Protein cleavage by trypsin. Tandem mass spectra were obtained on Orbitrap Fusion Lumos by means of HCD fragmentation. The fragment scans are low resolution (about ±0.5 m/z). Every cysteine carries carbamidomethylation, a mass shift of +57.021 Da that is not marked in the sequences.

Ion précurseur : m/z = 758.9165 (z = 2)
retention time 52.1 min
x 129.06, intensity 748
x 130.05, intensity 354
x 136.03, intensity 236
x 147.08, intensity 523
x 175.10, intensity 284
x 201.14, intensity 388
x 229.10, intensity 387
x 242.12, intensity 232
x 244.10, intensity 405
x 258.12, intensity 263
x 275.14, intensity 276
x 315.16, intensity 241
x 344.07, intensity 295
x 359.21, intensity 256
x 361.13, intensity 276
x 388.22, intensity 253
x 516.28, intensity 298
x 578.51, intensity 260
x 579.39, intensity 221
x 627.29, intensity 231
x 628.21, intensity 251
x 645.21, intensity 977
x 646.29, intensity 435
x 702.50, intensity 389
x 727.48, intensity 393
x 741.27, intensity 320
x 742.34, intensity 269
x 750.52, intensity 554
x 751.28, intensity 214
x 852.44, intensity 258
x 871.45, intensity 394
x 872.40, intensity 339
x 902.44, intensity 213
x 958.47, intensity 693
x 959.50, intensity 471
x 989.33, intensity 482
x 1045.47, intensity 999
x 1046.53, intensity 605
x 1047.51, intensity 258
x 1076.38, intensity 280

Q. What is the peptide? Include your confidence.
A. IDDQSSLIEQLKK
Estimated confidence: 99%

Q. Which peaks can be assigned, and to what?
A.
147.08  y1
275.14  y2
388.22  y3
516.28  y4
871.45  y7
958.47  y8
1045.47  y9
702.50  y12++
229.10  b2
344.07  b3
129.06  y1-H2O
258.12  y2-NH3
627.29  y5-H2O
578.51  y10-H2O++
628.21  b6-H2O
741.27  b7-H2O
201.14  a2
645.21  y5 or y11++
959.50  y8 13C
1046.53  y9 13C

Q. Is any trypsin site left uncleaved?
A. The number of missed sites is 1: after K12.

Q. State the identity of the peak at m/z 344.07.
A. For m/z 344.07, the assignment is b3: the first 3 residues (IDD), charge 1+.

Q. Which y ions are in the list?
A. y1, y2, y3, y4, y7, y8, y9 and y12.

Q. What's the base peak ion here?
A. The annotation at m/z 1045.47 is y9, which stands for the last 9 residues (SSLIEQLKK), charge 1+.